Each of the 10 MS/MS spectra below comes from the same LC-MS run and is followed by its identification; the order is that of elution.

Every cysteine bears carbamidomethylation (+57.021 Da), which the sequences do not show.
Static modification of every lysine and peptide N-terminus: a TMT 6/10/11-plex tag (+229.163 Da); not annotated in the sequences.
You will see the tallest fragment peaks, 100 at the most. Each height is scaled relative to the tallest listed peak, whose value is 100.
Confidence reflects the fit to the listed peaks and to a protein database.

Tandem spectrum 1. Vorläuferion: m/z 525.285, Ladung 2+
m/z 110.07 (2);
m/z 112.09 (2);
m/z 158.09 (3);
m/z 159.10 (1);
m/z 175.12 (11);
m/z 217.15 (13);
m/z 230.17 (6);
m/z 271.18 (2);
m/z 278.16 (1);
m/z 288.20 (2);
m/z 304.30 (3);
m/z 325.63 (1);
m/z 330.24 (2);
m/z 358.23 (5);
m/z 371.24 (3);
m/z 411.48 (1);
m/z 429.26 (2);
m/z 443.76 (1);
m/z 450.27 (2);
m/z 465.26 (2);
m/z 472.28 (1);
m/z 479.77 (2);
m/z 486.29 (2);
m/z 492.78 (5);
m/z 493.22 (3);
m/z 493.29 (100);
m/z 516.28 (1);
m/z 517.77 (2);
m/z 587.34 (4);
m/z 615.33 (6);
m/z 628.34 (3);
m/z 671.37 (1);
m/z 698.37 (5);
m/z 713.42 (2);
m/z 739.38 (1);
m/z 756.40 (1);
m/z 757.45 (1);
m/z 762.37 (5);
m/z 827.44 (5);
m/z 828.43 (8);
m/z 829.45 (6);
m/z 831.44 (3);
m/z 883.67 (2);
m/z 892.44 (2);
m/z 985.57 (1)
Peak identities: 175.12 y1 +R, 288.20 y2 +I, 358.23 b1 +Q, 429.26 b2 +A, 486.29 b3 +G, 615.33 b4 +E, 762.37 b5 +M(ox), 158.09 y1-NH3, 271.18 y2-NH3, 371.24 y3-CH4SO, 628.34 y6-CH4SO, 698.37 b5-CH4SO, 330.24 a1, 587.34 a4, 493.29 prec-CH4SO++, 516.28 prec-H2O++, 112.09 immonium R-NH3, 230.17 intact tag
ID: QAGEM(ox)IR
Assignment confidence: 0.99
Modifications: oxidation on M5; Theoretical neutral mass: 1048.5538 Da

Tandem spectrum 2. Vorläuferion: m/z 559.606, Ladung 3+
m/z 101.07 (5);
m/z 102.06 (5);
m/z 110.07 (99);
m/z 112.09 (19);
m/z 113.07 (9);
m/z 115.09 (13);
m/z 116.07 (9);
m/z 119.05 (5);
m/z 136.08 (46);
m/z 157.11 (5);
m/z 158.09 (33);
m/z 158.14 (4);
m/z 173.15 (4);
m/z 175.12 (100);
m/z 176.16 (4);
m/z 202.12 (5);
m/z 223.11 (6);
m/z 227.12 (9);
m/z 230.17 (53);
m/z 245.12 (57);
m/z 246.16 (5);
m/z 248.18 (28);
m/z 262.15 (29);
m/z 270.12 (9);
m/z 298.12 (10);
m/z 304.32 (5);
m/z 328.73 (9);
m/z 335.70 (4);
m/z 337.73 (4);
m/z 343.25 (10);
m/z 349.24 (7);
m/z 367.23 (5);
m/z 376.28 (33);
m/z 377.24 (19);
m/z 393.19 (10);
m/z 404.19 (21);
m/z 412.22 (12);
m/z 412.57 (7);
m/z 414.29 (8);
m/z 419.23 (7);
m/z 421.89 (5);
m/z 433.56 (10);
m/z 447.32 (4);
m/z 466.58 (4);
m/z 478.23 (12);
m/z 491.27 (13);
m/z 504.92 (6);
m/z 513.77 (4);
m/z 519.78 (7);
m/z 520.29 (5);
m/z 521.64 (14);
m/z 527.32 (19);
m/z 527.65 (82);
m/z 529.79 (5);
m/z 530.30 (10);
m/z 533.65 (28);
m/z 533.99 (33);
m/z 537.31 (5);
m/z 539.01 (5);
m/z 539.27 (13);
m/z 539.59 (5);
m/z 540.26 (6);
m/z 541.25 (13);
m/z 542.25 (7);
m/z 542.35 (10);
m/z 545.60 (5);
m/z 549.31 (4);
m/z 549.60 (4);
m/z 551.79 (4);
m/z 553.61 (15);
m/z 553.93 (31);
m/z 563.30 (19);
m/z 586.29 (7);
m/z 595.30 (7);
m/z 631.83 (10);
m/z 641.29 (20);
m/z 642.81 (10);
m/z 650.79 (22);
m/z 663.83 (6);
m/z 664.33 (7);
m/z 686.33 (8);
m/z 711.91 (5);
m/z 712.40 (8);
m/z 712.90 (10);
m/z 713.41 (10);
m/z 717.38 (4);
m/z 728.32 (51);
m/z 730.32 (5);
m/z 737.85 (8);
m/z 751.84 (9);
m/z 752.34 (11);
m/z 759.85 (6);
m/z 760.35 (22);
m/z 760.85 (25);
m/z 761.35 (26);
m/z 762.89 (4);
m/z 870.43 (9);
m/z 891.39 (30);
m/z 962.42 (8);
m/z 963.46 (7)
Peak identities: 175.12 y1 +R, 393.19 y3 +SM, 404.19 y6++ +REE, 650.79 y11++, 377.24 b1 +F, 870.43 b6, 513.77 b7++ +R, 642.81 b9++ +EE, 686.33 b10++ +S, 751.84 b11++ +M, 157.11 y1-H2O, 158.09 y1-NH3, 962.42 y8-NH3, 349.24 a1, 553.61 prec-H2O+++, 553.93 prec-NH3+++, 102.06 immonium E, 110.07 immonium H, 112.09 immonium R-NH3, 230.17 intact tag, 752.34 b11++ isotope
ID: FPSHGDREESMR
Assignment confidence: 0.95
Modifications: only the fixed ones; Theoretical neutral mass: 1675.7939 Da

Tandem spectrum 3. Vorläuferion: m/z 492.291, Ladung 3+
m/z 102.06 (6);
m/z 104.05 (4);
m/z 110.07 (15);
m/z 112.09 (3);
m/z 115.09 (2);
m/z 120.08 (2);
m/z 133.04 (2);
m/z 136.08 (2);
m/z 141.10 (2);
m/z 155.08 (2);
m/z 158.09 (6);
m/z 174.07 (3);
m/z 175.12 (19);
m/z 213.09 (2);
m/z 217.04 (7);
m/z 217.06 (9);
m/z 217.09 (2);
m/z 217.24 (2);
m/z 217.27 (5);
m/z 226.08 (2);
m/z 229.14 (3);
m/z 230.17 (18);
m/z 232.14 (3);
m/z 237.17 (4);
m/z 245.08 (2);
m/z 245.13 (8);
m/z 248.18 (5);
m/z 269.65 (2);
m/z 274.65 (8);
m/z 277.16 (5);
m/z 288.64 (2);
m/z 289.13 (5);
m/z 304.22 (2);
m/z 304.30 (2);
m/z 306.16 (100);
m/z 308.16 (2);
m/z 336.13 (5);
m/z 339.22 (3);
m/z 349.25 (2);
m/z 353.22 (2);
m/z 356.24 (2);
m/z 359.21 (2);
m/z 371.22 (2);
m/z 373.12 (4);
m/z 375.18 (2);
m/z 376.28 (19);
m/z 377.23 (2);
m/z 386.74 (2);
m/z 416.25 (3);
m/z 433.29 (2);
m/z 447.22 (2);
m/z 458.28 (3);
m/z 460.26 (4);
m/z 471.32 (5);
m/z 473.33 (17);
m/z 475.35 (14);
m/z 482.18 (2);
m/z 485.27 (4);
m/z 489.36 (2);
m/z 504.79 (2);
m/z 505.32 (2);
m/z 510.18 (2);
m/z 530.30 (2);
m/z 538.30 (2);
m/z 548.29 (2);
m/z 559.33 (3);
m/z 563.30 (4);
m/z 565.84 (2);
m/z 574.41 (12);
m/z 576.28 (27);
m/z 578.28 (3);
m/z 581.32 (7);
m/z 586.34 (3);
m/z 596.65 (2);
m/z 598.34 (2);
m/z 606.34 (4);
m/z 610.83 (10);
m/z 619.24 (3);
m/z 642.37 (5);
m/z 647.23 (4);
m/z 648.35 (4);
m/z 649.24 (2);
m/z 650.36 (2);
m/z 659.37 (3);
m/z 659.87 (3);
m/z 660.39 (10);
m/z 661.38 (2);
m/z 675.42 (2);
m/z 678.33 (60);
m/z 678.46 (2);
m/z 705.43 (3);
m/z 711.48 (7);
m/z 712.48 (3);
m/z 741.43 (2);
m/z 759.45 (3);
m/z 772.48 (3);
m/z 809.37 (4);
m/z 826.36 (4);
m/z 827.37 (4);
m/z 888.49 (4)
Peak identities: 376.28 y1 +K, 473.33 y2 +P, 237.17 y2++, 359.21 b1 +E, 460.26 b2 +T, 559.33 b3 +V, 759.45 b5 +TV, 888.49 b6 +E, 642.37 b4-H2O, 741.43 b5-H2O, 102.06 immonium E, 230.17 intact tag
ID: ETVTVENPK
Assignment confidence: 0.90
Modifications: only the fixed ones; Theoretical neutral mass: 1473.8445 Da

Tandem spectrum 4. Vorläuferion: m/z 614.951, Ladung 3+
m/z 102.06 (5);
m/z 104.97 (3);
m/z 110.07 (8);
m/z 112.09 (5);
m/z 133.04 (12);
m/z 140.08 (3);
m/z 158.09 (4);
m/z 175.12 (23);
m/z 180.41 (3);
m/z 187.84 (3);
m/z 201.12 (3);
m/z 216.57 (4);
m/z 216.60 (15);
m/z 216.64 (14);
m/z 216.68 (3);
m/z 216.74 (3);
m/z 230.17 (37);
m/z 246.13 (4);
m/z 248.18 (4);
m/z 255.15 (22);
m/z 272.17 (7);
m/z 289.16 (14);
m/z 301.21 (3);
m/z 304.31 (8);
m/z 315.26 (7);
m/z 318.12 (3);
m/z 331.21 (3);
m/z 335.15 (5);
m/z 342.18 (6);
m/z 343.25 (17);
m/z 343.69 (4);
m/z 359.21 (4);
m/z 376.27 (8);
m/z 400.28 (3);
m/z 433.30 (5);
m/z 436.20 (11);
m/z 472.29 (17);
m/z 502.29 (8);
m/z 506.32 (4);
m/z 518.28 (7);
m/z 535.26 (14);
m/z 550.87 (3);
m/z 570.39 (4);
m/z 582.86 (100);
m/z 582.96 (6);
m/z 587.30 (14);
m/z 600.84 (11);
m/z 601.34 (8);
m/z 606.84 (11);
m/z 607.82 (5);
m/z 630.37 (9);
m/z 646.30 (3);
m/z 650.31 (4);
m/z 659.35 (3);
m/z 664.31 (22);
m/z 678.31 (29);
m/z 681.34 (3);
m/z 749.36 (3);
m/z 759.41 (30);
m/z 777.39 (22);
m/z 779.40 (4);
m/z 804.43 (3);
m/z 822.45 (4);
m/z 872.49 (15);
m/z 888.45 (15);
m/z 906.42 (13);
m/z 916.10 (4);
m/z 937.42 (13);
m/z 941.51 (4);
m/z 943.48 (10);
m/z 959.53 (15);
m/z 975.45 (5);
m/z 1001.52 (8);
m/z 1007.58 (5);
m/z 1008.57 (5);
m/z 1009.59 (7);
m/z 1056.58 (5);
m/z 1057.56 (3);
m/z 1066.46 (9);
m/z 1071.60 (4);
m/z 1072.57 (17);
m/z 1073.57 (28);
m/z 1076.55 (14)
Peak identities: 175.12 y1 +R, 335.15 y2 +C, 436.20 y3 +T, 535.26 y4 +V, 664.31 y5 +E, 937.42 y7 +CL, 518.28 b4, 678.31 b5 +C, 777.39 b6 +V, 906.42 b7 +E, 1066.46 b8 +C, 158.09 y1-NH3, 318.12 y2-NH3, 646.30 y5-H2O, 102.06 immonium E, 112.09 immonium R-NH3, 133.04 immonium C(cam), 230.17 intact tag
ID: GSSGCVECLEVTCR
Assignment confidence: 0.99
Modifications: only the fixed ones; Theoretical neutral mass: 1841.8273 Da

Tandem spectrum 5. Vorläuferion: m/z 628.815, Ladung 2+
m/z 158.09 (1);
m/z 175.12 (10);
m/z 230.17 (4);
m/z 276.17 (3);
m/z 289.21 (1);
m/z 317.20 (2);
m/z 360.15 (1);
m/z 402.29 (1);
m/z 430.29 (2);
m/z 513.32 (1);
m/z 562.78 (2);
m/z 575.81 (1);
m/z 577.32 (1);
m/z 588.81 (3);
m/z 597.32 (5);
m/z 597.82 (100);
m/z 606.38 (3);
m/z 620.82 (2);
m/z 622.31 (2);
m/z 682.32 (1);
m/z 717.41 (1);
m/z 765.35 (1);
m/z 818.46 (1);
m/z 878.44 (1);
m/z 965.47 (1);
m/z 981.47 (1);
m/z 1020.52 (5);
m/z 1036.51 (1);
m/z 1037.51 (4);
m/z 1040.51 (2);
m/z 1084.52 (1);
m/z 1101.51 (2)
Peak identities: 175.12 y1 +R, 317.20 b1 +S, 158.09 y1-NH3, 289.21 a1, 230.17 intact tag
ID: SDELTFCR
Assignment confidence: 0.90
Modifications: only the fixed ones; Theoretical neutral mass: 1255.6070 Da

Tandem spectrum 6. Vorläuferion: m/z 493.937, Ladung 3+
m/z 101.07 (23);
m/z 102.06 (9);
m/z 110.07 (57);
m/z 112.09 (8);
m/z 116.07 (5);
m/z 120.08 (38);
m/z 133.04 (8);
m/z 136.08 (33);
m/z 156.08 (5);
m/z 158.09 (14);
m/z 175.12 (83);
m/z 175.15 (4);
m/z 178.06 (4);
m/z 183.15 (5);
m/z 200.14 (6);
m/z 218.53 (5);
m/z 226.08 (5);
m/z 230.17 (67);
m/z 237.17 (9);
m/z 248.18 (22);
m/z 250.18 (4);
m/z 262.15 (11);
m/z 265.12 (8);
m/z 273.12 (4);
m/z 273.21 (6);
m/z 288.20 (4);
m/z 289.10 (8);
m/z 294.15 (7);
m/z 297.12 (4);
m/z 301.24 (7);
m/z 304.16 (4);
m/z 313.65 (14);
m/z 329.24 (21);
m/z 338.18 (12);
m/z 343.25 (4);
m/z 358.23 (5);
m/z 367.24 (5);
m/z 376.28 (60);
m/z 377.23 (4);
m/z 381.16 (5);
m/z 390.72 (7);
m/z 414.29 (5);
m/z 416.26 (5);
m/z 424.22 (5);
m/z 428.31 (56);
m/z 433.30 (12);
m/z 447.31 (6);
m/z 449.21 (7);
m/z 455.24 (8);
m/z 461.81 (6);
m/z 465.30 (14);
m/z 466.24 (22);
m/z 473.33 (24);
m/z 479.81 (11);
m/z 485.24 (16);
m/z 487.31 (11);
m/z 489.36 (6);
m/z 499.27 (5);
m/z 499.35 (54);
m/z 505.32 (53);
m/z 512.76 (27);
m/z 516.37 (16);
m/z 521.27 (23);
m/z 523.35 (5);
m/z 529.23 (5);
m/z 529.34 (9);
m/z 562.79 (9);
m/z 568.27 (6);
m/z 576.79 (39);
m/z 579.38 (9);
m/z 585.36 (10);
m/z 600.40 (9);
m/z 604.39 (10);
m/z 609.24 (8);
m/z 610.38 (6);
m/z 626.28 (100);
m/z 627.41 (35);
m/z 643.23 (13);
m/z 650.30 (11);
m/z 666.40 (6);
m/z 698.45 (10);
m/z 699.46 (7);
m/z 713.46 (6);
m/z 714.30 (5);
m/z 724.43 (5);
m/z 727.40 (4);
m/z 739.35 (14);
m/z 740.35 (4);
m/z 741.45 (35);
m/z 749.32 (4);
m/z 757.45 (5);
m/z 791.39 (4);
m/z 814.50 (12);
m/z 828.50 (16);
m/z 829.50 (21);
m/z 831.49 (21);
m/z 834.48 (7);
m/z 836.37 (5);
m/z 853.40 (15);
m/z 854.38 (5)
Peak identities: 175.12 y1 +R, 338.18 y2 +Y, 466.24 y3 +Q, 626.28 y4 +C, 739.35 y5 +I, 853.40 y6 +N, 329.24 b1 +V, 428.31 b2 +V, 499.35 b3 +A, 627.41 b4 +Q, 741.45 b5 +N, 158.09 y1-NH3, 449.21 y3-NH3, 609.24 y4-NH3, 836.37 y6-NH3, 610.38 b4-NH3, 724.43 b5-NH3, 301.24 a1, 101.07 immonium Q, 112.09 immonium R-NH3, 133.04 immonium C(cam), 136.08 immonium Y, 230.17 intact tag
ID: VVAQNICQYR
Assignment confidence: 0.99
Modifications: only the fixed ones; Theoretical neutral mass: 1478.7867 Da

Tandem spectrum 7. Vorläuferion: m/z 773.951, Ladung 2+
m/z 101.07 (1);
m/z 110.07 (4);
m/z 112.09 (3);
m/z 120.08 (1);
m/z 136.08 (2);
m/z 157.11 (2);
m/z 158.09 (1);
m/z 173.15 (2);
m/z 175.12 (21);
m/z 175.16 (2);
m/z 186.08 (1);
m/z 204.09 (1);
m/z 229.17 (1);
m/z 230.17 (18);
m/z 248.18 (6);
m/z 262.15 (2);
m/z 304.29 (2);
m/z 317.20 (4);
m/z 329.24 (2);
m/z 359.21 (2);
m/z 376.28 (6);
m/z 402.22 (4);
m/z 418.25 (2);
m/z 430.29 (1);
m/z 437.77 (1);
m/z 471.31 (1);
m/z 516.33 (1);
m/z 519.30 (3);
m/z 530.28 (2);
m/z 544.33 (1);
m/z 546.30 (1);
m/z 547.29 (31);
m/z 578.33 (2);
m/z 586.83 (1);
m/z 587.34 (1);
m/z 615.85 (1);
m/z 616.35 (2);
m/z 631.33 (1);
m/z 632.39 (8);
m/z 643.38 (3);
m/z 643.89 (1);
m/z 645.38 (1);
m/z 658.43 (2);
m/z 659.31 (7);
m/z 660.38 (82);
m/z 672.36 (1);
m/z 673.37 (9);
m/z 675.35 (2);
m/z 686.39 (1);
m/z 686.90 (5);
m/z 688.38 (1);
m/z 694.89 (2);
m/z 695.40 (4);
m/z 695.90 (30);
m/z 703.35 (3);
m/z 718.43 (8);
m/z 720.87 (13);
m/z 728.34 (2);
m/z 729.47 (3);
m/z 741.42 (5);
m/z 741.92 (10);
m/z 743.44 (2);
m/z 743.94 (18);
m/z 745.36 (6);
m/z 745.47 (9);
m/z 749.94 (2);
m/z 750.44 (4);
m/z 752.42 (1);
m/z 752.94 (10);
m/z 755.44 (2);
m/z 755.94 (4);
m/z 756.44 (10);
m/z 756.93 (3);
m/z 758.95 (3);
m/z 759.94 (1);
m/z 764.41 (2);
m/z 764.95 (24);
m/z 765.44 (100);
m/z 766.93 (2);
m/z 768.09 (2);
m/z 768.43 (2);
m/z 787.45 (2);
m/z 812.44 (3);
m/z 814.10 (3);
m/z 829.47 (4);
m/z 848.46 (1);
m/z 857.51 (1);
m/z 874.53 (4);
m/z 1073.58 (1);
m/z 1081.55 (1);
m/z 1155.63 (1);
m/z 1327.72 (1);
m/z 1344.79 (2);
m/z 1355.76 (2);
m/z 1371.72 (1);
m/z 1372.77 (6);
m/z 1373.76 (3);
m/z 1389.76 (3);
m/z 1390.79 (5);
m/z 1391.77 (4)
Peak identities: 175.12 y1 +R, 262.15 y2 +S, 718.43 y6, 874.53 y7 +R, 437.77 y7++, 587.34 y10++ +GIE, 615.85 y11++ +G, 317.20 b1 +S, 544.33 b4 +GGI, 673.37 b5 +E, 829.47 b6 +R, 586.83 b9++ +PFV, 643.38 b10++ +L, 1372.77 b11 +S, 686.90 b11++, 157.11 y1-H2O, 158.09 y1-NH3, 857.51 y7-NH3, 812.44 b6-NH3, 1155.63 b9-NH3, 578.33 b9-NH3++, 1355.76 b11-NH3, 516.33 a4, 1344.79 a11, 764.95 prec-H2O++, 765.44 prec-NH3++, 112.09 immonium R-NH3, 120.08 immonium F, 230.17 intact tag, 616.35 y11++ isotope
ID: SGGIERPFVLSR
Assignment confidence: 0.99
Modifications: only the fixed ones; Theoretical neutral mass: 1545.8830 Da

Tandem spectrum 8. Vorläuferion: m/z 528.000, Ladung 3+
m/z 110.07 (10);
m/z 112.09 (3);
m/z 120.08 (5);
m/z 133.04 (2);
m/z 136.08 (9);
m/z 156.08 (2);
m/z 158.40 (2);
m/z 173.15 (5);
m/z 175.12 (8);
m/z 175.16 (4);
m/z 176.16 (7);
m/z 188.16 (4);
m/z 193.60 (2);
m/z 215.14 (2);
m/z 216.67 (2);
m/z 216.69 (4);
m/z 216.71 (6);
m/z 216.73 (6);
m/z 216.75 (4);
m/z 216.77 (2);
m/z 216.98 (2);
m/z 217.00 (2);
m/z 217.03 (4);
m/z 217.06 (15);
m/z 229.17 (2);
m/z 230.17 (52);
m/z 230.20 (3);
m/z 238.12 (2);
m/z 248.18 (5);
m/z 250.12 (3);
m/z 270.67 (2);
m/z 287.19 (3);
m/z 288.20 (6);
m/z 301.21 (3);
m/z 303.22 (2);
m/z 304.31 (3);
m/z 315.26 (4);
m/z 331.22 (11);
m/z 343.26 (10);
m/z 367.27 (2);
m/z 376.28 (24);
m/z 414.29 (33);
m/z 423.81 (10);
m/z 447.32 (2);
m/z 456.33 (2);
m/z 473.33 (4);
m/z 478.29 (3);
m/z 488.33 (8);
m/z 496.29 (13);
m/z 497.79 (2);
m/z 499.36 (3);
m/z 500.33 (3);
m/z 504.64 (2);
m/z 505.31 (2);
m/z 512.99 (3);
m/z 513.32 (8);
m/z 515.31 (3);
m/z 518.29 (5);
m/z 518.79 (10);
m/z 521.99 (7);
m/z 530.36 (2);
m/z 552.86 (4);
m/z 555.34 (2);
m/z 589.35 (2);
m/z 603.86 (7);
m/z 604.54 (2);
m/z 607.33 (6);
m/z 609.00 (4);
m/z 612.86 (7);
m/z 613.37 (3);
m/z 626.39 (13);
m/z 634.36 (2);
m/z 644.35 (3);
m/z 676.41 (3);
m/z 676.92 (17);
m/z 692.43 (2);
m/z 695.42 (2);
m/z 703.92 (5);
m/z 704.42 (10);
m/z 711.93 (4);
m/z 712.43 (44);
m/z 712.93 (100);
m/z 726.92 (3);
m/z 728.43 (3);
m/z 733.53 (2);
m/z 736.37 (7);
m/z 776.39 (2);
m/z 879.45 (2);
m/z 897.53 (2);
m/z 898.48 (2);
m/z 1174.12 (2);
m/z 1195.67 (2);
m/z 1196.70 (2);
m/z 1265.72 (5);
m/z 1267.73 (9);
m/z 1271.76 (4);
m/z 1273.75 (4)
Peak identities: 376.28 y1 +K, 733.53 y2 +K, 367.27 y2++, 423.81 y3++ +L, 488.33 y4++ +E, 552.86 y5++ +E, 626.39 y6++ +F, 331.22 b1 +T, 478.29 b2 +F, 607.33 b3 +E, 736.37 b4 +E, 603.86 b6++ +LK, 303.22 a1, 521.99 prec-H2O+++, 120.08 immonium F, 230.17 intact tag
ID: TFEELKK
Assignment confidence: 0.99
Modifications: only the fixed ones; Theoretical neutral mass: 1580.9746 Da

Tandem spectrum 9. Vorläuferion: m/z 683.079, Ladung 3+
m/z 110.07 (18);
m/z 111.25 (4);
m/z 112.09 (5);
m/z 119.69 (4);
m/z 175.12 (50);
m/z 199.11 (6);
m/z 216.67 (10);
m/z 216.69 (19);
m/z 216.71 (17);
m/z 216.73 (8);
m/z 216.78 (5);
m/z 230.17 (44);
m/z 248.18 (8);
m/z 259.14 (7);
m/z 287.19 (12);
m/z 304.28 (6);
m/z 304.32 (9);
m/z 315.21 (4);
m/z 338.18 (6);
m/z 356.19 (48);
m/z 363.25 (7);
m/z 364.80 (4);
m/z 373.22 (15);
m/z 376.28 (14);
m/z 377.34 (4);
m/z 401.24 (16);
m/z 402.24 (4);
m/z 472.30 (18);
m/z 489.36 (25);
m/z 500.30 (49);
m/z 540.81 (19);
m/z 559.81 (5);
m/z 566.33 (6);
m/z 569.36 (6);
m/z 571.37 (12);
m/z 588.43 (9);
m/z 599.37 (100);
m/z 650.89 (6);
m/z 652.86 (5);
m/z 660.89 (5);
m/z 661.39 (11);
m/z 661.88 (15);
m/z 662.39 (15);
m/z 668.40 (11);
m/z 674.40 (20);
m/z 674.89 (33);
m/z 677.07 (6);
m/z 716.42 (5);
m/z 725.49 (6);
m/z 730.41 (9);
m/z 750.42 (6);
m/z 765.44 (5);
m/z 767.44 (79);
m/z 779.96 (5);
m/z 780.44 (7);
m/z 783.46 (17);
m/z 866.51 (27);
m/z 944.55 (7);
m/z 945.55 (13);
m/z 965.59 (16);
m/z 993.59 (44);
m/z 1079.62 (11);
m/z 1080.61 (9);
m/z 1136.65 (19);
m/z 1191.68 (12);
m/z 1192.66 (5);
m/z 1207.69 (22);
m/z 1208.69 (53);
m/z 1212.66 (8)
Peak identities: 376.28 y1 +K, 489.36 y2 +I, 588.43 y3 +V, 725.49 y4 +H, 363.25 y4++, 965.59 b4, 1080.61 b5 +D, 540.81 b5++, 661.88 b7++ +IE, 730.41 b8++ +H, 652.86 b7-H2O++, 677.07 prec-H2O+++, 110.07 immonium H, 230.17 intact tag
ID: KTNYDIEHVIK
Assignment confidence: 0.90
Modifications: only the fixed ones; Theoretical neutral mass: 2046.2082 Da
Likely also present: GNVVPSPLPTR, 2+, precursor 683.41. Ions: 175.12 y1, 373.22 y3, 401.24 b2, 500.30 b3, 599.37 b4, 767.44 y7, 783.46 b6, 866.51 y8, 993.59 b8, 1079.62 y10

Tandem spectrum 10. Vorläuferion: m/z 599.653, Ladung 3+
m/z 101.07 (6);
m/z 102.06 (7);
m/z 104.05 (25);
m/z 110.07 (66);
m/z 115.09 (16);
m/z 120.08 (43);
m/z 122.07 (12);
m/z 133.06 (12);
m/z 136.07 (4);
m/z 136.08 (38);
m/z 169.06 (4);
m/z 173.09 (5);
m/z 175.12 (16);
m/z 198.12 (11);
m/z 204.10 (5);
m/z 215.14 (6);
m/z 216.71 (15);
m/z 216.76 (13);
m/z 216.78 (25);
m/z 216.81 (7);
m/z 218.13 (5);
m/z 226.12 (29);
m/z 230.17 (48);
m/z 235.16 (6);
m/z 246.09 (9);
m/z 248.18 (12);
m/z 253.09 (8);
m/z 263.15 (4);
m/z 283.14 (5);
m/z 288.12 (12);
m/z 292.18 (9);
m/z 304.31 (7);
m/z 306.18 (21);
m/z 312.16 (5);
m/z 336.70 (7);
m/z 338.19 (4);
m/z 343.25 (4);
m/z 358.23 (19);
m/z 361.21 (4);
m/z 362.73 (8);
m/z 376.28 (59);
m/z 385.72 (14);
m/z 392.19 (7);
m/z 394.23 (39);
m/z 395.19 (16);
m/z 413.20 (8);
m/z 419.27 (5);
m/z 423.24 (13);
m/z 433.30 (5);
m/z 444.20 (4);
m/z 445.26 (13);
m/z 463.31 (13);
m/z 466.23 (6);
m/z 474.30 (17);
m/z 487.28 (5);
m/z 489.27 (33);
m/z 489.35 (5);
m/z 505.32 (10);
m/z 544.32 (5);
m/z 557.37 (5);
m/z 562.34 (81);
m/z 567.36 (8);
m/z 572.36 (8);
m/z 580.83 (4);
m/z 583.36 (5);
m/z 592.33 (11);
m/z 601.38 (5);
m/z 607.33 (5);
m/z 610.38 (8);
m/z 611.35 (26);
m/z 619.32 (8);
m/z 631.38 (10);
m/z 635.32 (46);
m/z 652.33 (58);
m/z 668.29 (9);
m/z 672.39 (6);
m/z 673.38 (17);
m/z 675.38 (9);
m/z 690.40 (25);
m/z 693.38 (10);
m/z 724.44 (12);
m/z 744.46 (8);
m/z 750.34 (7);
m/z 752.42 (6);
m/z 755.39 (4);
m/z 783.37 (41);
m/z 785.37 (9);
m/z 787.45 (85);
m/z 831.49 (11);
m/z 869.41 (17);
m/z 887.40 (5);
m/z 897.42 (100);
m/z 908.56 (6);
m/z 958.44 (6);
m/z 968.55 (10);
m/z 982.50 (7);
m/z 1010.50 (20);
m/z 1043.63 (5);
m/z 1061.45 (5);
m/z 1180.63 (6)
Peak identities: 376.28 y1 +K, 505.32 y2 +E, 562.34 y3 +G, 690.40 y4 +Q, 787.45 y5 +P, 394.23 y5++, 358.23 b1 +Q, 489.27 b2 +M, 652.33 b3 +Y, 783.37 b4 +M, 897.42 b5 +N, 1010.50 b6 +L, 544.32 y3-H2O, 672.39 y4-H2O, 673.38 y4-NH3, 336.70 y4-H2O++, 385.72 y5-NH3++, 982.50 a6, 198.12 int PQ-CO, 226.12 int PQ, 246.09 int MN, 283.14 int PQG, 101.07 immonium Q, 102.06 immonium E, 104.05 immonium M, 136.08 immonium Y, 230.17 intact tag
ID: QMYMNLPQGEK
Assignment confidence: 0.99
Modifications: only the fixed ones; Theoretical neutral mass: 1795.9367 Da

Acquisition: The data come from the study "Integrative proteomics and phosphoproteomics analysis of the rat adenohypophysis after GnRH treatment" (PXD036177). Species: Rattus norvegicus. Experimental condition: material: adenohypophysis; multiplexed conditions: negative control and GnRH (gonadorelin) treated. The proteins underwent trypsin digestion. Instrument used: Q Exactive HF. Fragmentation used: HCD.